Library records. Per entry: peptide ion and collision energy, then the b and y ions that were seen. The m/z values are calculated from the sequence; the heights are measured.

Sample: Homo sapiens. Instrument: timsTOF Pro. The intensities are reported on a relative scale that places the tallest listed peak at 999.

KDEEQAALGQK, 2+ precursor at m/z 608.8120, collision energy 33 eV
244.129 966 b_2
332.193 478 y_3
373.172 999 b_3
445.277 532 y_4
502.214 815 b_4
516.314 739 y_5
587.351 815 y_6
630.273 217 b_5
701.310 228 b_6
715.410 554 y_7
772.347 380 b_7
844.452 489 y_8
885.431 250 b_8
942.453 521 b_9
973.495 749 y_9
1070.511 282 b_10
1088.522 434 y_10

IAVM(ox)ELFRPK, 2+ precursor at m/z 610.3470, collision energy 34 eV
244.166 377 y_2
284.197 335 b_3
400.267 287 y_3
431.232 58 b_4
547.335 850 y_4
560.275 579 b_5
660.419 563 y_5
673.359 122 b_6
789.462 999 y_6
936.497 308 y_7
976.528 213 b_8
1035.566 345 y_8
1106.603 64 y_9

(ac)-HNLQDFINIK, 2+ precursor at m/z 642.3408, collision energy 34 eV
260.197 497 y_2
294.120 230 b_2
374.240 878 y_3
407.204 297 b_3
487.324 254 y_4
535.262 618 b_4
634.392 787 y_5
650.289 545 b_5
749.419 333 y_6
797.358 999 b_6
877.478 254 y_7
910.442 321 b_7
990.562 303 y_8
1024.485 309 b_8
1104.605 303 y_9
1137.569 394 b_9

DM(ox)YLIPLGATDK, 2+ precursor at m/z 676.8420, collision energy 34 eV
263.070 666 b_2
363.187 151 y_3
426.133 760 b_3
434.225 383 y_4
491.246 647 y_5
539.217 722 b_4
604.330 163 y_6
652.301 132 b_5
701.383 999 y_7
814.467 766 y_8
927.551 892 y_9
1090.614 346 y_10

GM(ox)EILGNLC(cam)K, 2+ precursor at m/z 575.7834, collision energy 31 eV
205.064 319 b_2
307.143 999 y_2
334.107 647 b_3
420.228 231 y_3
447.191 305 b_4
534.270 208 y_4
560.275 273 b_5
591.292 426 y_5
704.376 675 y_6
817.460 416 y_7
946.503 430 y_8

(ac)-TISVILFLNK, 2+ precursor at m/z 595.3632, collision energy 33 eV
261.156 935 y_2
344.182 893 b_3
374.240 733 y_3
443.250 733 b_4
521.308 999 y_4
556.334 563 b_5
634.392 117 y_5
669.418 372 b_6
747.476 584 y_6
816.487 489 b_7
846.545 436 y_7
933.577 361 y_8
1046.661 340 y_9

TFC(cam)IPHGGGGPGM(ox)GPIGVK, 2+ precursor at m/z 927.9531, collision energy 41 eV
246.181 558 y_2
303.203 410 y_3
409.154 821 b_3
513.340 496 y_5
522.238 101 b_4
570.361 372 y_6
619.291 163 b_5
756.350 178 b_6
774.418 201 y_8
813.371 333 b_7
870.393 318 b_8
871.471 372 y_9
927.414 999 b_9
928.492 472 y_10
1042.535 108 y_12
1081.488 403 b_11
1099.557 325 y_13
1138.510 325 b_12
1236.615 77 y_14
1333.668 310 y_15
1446.752 77 y_16
1552.703 186 b_16

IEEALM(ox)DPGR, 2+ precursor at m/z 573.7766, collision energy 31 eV
243.134 587 b_2
329.193 999 y_3
372.177 657 b_3
443.214 228 b_4
444.220 920 y_4
556.298 403 b_5
591.255 324 y_5
704.340 631 y_6
775.377 622 y_7
904.419 964 y_8
1033.462 456 y_9